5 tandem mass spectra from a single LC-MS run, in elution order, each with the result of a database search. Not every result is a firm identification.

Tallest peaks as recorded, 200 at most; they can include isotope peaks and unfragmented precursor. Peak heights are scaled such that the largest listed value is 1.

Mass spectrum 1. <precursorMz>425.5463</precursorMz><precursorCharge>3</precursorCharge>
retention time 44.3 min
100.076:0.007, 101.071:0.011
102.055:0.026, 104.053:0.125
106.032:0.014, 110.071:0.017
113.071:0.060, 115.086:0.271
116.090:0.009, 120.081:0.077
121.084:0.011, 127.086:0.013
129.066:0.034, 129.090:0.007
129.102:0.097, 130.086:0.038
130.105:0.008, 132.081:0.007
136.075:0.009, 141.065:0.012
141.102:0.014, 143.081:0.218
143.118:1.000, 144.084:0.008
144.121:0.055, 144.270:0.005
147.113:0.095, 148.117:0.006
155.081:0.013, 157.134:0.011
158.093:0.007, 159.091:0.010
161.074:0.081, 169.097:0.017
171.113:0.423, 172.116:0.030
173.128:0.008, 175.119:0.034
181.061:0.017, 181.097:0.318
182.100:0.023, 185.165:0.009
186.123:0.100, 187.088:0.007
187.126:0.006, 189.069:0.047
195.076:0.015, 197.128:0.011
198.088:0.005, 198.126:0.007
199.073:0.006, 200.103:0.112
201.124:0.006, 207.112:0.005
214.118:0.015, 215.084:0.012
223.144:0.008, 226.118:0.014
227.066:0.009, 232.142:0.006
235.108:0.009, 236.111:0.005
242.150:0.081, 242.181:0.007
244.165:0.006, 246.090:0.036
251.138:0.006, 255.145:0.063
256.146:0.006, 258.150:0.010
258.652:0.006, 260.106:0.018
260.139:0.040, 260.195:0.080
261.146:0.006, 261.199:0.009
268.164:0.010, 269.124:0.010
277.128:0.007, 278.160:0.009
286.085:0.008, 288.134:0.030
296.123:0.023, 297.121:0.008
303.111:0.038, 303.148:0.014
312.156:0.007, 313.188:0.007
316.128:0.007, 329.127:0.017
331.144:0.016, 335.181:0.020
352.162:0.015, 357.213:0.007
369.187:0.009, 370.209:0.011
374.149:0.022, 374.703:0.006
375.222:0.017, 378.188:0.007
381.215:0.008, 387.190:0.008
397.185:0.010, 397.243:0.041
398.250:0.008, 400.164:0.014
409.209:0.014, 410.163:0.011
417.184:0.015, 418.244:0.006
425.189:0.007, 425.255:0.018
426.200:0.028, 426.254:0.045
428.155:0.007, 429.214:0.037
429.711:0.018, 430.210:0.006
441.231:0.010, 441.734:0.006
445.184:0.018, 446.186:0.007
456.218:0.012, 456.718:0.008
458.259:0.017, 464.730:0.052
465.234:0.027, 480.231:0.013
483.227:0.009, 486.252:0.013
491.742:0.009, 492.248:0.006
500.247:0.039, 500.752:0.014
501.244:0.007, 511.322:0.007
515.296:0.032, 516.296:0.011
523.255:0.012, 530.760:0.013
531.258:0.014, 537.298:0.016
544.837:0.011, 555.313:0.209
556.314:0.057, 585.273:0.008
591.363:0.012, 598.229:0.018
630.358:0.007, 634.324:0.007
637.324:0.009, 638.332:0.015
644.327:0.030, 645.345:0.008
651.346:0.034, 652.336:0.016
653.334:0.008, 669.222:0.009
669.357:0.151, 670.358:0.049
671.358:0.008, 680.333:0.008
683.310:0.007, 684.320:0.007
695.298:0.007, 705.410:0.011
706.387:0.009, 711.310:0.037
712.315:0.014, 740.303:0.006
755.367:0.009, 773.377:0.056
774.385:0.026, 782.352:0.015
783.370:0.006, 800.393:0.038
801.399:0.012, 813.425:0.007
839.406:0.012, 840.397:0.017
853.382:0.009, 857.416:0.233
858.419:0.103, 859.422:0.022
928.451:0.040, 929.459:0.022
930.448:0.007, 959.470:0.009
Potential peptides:
  NVTWEEPKDR selected as M+1 70%
Peak identities:
| m/z | ion |
|---|---|
| 102.055 | E immonium |
| 158.093 | y1-NH3 |
| 159.091 | W immonium |
| 175.119 | y1 |
| 186.123 | a2 |
| 187.126 | a2 isotope |
| 214.118 | b2 |
| 258.150 | y4²⁺ |
| 258.652 | y4²⁺ isotope |
| 378.188 | y6-H2O²⁺ |
| 387.190 | y6²⁺ |
| 418.244 | y3 |
| 480.231 | y7²⁺ |
| 515.296 | y4 |
| 516.296 | y4 isotope |
| 530.760 | y8²⁺ |
| 531.258 | y8²⁺ isotope |
| 755.367 | y6-H2O |
| 773.377 | y6 |
| 774.385 | y6 isotope |

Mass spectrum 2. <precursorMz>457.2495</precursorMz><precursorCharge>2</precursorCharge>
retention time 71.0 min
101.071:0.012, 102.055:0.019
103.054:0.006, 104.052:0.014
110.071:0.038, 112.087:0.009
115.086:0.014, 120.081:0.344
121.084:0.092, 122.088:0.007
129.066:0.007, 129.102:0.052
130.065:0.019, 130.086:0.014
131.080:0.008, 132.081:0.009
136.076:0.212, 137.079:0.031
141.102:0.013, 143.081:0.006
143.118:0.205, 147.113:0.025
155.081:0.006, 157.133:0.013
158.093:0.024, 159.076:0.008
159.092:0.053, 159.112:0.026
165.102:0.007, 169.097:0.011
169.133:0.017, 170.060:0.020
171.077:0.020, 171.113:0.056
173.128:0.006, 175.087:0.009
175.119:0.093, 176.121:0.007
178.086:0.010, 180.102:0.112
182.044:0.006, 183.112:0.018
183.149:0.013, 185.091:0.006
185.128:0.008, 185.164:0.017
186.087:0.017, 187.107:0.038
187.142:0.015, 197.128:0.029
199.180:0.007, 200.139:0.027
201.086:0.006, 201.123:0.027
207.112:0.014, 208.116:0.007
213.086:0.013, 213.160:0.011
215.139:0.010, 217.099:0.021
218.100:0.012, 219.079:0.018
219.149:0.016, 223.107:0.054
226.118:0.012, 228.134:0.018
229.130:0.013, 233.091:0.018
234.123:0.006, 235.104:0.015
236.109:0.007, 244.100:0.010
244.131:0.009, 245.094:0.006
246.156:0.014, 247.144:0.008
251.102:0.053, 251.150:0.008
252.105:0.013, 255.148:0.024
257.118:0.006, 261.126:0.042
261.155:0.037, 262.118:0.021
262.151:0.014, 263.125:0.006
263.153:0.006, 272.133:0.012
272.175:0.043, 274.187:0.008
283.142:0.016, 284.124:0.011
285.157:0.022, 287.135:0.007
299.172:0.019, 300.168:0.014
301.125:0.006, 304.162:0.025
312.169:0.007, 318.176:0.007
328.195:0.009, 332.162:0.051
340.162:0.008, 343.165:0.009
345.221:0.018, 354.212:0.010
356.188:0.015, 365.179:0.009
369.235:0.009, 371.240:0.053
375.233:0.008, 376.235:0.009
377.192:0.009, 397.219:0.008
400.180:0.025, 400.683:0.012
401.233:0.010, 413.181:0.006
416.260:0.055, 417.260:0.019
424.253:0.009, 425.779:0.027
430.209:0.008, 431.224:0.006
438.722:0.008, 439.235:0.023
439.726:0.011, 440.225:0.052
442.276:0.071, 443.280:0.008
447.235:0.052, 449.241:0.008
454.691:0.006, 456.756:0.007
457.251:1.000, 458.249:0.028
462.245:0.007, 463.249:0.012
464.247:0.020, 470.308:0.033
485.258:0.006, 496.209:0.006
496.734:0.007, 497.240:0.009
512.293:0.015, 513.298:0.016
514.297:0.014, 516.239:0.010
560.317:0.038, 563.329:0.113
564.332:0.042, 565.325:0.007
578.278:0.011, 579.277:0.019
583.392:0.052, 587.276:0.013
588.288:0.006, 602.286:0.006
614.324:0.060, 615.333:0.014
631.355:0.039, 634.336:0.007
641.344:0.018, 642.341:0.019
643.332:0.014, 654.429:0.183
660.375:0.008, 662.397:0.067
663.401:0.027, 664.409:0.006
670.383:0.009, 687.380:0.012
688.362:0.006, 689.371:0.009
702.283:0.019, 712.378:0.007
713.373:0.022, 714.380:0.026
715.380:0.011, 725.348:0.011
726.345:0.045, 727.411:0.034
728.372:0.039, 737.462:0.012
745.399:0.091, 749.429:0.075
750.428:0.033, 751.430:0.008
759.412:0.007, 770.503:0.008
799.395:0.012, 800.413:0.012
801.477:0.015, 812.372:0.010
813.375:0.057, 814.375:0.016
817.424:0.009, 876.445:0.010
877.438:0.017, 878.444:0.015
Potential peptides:
  YSVFAVAR selected as M+1 99%
Cleavages seen: 7 of 7
Peak identities:
| m/z | ion |
|---|---|
| 112.087 | R-NH3 immonium |
| 120.081 | F immonium |
| 121.084 | F immonium isotope |
| 122.088 | F immonium 2nd isotope |
| 136.076 | Y immonium |
| 137.079 | Y immonium isotope |
| 158.093 | y1-NH3 |
| 175.119 | y1 |
| 176.121 | y1 isotope |
| 223.107 | a2 |
| 229.130 | y2-NH3 |
| 233.091 | b2-H2O |
| 246.156 | y2 |
| 251.102 | b2 |
| 252.105 | b2 isotope |
| 328.195 | y3-NH3 |
| 332.162 | b3-H2O |
| 345.221 | y3 |
| 416.260 | y4 |
| 417.260 | y4 isotope |
| 497.240 | b4 |
| 563.329 | y5 |
| 564.332 | y5 isotope |
| 662.397 | y6 |
| 663.401 | y6 isotope |
| 664.409 | y6 2nd isotope |
| 749.429 | y7 |
| 750.428 | y7 isotope |
| 751.430 | y7 2nd isotope |

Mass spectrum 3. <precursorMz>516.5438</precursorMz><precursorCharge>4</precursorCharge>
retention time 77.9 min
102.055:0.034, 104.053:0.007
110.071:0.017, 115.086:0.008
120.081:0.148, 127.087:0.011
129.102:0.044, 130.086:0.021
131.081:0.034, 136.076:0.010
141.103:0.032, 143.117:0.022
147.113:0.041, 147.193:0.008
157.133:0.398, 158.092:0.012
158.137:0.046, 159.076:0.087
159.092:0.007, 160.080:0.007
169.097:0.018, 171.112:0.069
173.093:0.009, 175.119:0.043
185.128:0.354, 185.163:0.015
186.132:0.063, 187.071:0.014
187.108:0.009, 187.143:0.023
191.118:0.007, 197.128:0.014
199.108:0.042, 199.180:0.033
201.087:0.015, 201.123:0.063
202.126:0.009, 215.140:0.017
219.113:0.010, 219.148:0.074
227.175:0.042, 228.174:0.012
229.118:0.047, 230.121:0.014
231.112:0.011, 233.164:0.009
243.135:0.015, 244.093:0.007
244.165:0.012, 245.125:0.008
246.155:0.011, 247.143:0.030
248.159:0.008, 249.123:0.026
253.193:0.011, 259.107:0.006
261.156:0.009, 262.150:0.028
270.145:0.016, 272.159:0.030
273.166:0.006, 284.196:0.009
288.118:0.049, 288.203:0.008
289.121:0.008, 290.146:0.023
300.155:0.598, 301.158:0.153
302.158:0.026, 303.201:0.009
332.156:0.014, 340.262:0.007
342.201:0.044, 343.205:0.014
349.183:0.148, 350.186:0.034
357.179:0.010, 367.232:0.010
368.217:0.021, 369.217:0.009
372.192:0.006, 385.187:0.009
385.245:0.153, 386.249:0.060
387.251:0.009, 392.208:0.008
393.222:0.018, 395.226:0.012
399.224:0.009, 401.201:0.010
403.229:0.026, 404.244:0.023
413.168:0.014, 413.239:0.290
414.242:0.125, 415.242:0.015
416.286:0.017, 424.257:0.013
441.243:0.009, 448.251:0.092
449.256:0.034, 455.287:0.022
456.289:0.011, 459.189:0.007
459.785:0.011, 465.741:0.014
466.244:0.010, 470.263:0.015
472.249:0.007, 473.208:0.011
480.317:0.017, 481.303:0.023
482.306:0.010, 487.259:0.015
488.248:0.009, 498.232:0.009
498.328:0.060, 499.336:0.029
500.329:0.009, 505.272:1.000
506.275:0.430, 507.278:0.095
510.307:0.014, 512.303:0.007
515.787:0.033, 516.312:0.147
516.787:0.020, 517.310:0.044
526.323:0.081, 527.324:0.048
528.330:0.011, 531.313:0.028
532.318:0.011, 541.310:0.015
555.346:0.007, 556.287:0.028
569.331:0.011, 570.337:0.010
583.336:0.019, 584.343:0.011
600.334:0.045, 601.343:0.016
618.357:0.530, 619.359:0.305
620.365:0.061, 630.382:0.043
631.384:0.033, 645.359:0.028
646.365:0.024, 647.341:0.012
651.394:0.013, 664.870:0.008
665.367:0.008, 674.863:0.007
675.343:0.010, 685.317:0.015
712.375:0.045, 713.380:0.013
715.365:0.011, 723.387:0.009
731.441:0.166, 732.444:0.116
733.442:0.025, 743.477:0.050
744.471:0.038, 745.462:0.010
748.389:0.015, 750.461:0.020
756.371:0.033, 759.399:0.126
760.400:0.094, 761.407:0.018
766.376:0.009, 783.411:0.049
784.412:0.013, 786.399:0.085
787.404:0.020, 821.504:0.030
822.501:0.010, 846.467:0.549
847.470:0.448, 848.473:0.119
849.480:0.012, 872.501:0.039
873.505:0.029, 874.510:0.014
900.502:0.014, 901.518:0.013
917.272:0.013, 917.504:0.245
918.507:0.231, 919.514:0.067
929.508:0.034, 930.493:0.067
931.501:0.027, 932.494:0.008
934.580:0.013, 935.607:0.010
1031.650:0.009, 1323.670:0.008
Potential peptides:
  TPAVNRPLVAIFAGNHGVTK selected as M+1 85%
Cleavages seen: 9 of 19
Peak identities:
| m/z | ion |
|---|---|
| 110.071 | H immonium |
| 120.081 | F immonium |
| 129.102 | y1-H2O |
| 130.086 | y1-NH3 |
| 147.113 | y1 |
| 171.112 | a2 |
| 199.108 | b2 |
| 248.159 | y2 |
| 262.150 | y5-H2O²⁺ |
| 270.145 | b3 |
| 392.208 | y8²⁺ |
| 465.741 | y9²⁺ |
| 466.244 | y9²⁺ isotope |
| 510.307 | b10²⁺ |
| 541.310 | y5 |
| 712.375 | y7 |
| 713.380 | y7 isotope |
| 783.411 | y8 |
| 784.412 | y8 isotope |

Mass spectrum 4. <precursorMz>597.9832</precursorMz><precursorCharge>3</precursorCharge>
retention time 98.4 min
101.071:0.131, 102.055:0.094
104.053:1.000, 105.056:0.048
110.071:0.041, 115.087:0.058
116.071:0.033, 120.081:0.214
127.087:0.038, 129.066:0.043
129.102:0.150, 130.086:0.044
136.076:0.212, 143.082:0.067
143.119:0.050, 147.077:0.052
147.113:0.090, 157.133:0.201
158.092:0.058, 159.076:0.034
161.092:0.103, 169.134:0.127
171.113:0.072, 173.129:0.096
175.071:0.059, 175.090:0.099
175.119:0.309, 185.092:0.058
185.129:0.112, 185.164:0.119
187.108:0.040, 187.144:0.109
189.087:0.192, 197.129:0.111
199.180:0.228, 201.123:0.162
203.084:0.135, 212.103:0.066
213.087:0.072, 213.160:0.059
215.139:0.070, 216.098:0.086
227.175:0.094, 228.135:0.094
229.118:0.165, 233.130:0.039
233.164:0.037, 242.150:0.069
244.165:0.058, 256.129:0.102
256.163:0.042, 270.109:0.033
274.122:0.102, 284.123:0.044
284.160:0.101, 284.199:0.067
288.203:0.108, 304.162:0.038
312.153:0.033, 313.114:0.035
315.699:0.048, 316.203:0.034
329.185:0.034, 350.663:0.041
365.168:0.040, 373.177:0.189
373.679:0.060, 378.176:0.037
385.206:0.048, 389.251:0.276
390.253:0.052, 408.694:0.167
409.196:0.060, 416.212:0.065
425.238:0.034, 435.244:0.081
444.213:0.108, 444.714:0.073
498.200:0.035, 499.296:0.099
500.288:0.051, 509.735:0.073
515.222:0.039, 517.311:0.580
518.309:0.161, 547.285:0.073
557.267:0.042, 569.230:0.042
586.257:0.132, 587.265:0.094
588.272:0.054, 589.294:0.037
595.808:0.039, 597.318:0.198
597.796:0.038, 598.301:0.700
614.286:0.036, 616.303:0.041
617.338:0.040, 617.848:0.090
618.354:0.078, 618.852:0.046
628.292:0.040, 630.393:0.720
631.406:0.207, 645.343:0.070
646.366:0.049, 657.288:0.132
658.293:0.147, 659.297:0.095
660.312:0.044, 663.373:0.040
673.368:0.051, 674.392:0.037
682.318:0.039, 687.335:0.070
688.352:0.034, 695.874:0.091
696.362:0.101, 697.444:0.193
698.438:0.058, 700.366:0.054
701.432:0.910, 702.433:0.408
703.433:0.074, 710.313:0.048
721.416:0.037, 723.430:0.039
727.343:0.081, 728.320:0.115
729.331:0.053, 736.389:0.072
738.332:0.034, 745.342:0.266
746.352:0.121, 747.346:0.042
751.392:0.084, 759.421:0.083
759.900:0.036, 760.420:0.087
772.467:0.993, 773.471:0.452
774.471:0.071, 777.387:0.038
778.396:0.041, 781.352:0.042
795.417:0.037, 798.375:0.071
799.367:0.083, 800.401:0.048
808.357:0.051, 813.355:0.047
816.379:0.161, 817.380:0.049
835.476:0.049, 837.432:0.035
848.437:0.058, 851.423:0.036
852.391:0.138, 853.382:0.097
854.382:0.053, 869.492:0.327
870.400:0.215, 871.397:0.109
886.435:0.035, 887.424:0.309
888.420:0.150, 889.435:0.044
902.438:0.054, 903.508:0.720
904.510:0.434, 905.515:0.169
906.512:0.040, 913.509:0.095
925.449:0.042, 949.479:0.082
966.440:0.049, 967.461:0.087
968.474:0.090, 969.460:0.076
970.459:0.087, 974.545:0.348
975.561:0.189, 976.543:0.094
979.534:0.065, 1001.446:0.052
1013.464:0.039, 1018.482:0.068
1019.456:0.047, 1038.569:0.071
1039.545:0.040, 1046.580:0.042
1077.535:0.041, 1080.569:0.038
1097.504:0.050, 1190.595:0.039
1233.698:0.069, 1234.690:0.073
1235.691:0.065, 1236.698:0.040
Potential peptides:
  TSINTNNAAMAALQTLR selected as M+2 99%
Cleavages seen: 12 of 16
Peak identities:
| m/z | ion |
|---|---|
| 101.071 | Q immonium |
| 104.053 | M immonium |
| 105.056 | M immonium isotope |
| 115.087 | AA-CO internal |
| 143.082 | AA internal |
| 157.133 | AL-CO internal |
| 158.092 | y1-NH3 |
| 161.092 | a2 |
| 173.129 | SI-CO internal |
| 175.090 | AM-CO internal |
| 175.119 | y1 |
| 185.129 | AL internal |
| 187.144 | TL-CO internal |
| 189.087 | b2 |
| 197.129 | TL-H2O internal |
| 201.123 | SI internal |
| 203.084 | AM internal |
| 215.139 | TL internal |
| 216.098 | NT internal |
| 228.135 | IN internal |
| 242.150 | LQ internal |
| 256.163 | AAL internal |
| 274.122 | AAM internal |
| 284.160 | b3-H2O |
| 288.203 | y2 |
| 315.699 | y5²⁺ |
| 316.203 | y5²⁺ isotope |
| 389.251 | y3 |
| 390.253 | y3 isotope |
| 416.212 | b4 |
| 499.296 | y4-H2O |
| 500.288 | y4-NH3 |
| 517.311 | y4 |
| 630.393 | y5 |
| 701.432 | y6 |
| 702.433 | y6 isotope |
| 703.433 | y6 2nd isotope |
| 727.343 | b7-H2O |
| 728.320 | b7-NH3 |
| 745.342 | b7 |
| 746.352 | b7 isotope |
| 772.467 | y7 |
| 773.471 | y7 isotope |
| 774.471 | y7 2nd isotope |
| 798.375 | b8-H2O |
| 816.379 | b8 |
| 817.380 | b8 isotope |
| 870.400 | b9-NH3 |
| 871.397 | b9-NH3 isotope |
| 887.424 | b9 |
| 888.420 | b9 isotope |
| 903.508 | y8 |
| 904.510 | y8 isotope |
| 905.515 | y8 2nd isotope |
| 906.512 | y8 3rd isotope |
| 974.545 | y9 |
| 1001.446 | b10-NH3 |

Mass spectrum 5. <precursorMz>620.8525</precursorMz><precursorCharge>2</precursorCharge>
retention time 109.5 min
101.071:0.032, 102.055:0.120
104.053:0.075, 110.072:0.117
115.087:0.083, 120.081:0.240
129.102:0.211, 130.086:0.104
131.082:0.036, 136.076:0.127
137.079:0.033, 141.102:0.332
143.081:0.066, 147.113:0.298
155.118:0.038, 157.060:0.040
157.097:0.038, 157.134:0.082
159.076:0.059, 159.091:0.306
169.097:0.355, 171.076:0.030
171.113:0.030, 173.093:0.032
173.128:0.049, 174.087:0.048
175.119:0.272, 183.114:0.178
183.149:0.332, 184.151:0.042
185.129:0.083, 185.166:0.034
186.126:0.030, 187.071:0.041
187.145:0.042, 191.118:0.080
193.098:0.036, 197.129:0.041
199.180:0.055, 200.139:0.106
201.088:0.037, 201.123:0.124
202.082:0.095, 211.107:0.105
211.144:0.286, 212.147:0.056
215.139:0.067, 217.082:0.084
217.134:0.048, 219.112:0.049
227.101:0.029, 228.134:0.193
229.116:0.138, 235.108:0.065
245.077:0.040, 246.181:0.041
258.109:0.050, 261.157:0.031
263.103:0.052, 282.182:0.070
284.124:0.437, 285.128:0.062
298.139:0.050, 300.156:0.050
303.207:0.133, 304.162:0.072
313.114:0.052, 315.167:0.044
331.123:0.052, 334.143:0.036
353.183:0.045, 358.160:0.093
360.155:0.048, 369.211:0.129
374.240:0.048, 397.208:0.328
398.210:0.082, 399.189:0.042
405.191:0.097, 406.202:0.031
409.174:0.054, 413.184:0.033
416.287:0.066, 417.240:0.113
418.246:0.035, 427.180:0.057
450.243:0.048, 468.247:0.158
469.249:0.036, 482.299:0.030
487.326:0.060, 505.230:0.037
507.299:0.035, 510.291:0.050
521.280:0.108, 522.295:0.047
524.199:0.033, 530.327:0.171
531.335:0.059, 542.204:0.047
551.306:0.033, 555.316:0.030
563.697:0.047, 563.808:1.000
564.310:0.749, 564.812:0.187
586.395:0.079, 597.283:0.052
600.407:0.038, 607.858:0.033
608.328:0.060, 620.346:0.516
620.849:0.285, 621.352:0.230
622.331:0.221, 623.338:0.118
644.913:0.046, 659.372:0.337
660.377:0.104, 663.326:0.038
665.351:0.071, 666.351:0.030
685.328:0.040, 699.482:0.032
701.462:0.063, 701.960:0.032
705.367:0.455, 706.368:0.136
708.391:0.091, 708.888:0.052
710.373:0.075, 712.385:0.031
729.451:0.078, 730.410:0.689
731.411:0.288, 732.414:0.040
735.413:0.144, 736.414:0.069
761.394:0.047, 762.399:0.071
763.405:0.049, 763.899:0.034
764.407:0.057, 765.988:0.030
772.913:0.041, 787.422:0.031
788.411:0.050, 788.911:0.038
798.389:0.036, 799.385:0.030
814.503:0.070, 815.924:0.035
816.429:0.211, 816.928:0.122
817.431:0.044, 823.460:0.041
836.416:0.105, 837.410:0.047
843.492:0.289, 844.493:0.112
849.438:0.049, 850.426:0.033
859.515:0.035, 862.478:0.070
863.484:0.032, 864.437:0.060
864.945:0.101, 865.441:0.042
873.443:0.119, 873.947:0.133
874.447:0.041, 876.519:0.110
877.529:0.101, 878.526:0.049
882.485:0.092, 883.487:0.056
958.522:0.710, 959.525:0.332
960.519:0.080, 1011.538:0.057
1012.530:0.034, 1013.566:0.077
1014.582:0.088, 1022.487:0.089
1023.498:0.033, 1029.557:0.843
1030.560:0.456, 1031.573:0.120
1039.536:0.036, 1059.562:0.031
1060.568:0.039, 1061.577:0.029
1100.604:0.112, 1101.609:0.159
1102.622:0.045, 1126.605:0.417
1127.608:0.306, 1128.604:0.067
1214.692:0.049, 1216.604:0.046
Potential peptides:
  IPADLAELIER selected as M+1 99%
Cleavages seen: 10 of 10
Peak identities:
| m/z | ion |
|---|---|
| 102.055 | E immonium |
| 141.102 | PA-CO internal |
| 157.134 | LA-CO internal |
| 159.076 | AD-CO internal |
| 169.097 | PA internal |
| 173.093 | AE-CO internal |
| 175.119 | y1 |
| 183.149 | a2 |
| 184.151 | a2 isotope |
| 185.129 | LA internal |
| 187.071 | AD internal |
| 201.088 | AE internal |
| 201.123 | DL-CO internal |
| 211.144 | b2 |
| 212.147 | b2 isotope |
| 229.116 | DL internal |
| 282.182 | b3 |
| 284.124 | PAD internal |
| 285.128 | PAD internal isotope |
| 300.156 | ADL internal |
| 304.162 | y2 |
| 369.211 | a4 |
| 397.208 | b4 |
| 398.210 | b4 isotope |
| 417.240 | y3 |
| 418.246 | y3 isotope |
| 468.247 | PADLA internal |
| 469.249 | PADLA internal isotope |
| 482.299 | a5 |
| 510.291 | b5 |
| 530.327 | y4 |
| 531.335 | y4 isotope |
| 563.808 | y10²⁺ |
| 564.310 | y10²⁺ isotope |
| 564.812 | y10²⁺ 2nd isotope |
| 597.283 | PADLAE internal |
| 620.346 | prec²⁺ |
| 620.849 | prec²⁺ isotope |
| 621.352 | prec²⁺ 2nd isotope |
| 659.372 | y5 |
| 660.377 | y5 isotope |
| 710.373 | b7 |
| 730.410 | y6 |
| 731.411 | y6 isotope |
| 732.414 | y6 2nd isotope |
| 823.460 | b8 |
| 843.492 | y7 |
| 844.493 | y7 isotope |
| 958.522 | y8 |
| 959.525 | y8 isotope |
| 1011.538 | y9-H2O |
| 1029.557 | y9 |
| 1030.560 | y9 isotope |
| 1126.605 | y10 |
| 1127.608 | y10 isotope |
| 1128.604 | y10 2nd isotope |

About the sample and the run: The protease used was trypsin. The instrument in this experiment was Orbitrap Exploris 480; ions were fragmented by HCD.